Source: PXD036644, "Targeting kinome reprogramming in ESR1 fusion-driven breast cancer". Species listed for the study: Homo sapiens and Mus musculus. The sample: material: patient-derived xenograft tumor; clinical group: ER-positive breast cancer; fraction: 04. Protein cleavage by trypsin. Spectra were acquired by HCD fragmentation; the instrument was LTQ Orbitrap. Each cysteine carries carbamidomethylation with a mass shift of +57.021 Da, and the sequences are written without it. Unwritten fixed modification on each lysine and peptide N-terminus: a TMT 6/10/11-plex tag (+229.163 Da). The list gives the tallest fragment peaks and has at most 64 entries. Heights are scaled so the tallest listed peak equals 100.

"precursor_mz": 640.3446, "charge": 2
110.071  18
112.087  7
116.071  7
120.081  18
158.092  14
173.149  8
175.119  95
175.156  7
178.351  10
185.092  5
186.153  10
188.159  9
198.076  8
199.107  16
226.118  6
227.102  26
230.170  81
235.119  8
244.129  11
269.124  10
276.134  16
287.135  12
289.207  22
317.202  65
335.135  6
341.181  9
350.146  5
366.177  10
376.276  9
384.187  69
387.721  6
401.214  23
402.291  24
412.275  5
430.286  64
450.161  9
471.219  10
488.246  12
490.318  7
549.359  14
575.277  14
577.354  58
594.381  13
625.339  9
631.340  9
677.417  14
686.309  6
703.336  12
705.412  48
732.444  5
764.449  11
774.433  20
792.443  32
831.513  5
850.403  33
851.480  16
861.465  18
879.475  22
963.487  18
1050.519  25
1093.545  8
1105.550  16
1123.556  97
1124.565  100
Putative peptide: SIFQSSPER
Est. probability: 50%
Alternative assignments: SLFQSSPER 50%
Leucine and isoleucine cannot be told apart here.
Assignments (best match):
175.12,y1
230.17,tag ion
384.19,y3-NH3
317.20,b1
430.29,b2
577.35,b3
705.41,b4
850.40,y7
792.44,b5
227.10,PE internal
402.29,a2
401.21,y3
289.21,a1
879.48,b6
774.43,b5-H2O
861.47,b6-H2O
963.49,y8
120.08,immonium F
199.11,PE-CO internal
276.13,FQ internal
851.48,a6
677.42,a4
158.09,y1-NH3
575.28,y5
549.36,a3
488.25,y4
703.34,y6
287.14,y2-NH3
764.45,a5
471.22,y4-NH3
631.34,p-H2O²⁺
112.09,immonium R-NH3
686.31,y6-NH3
412.28,b2-H2O
185.09,SP internal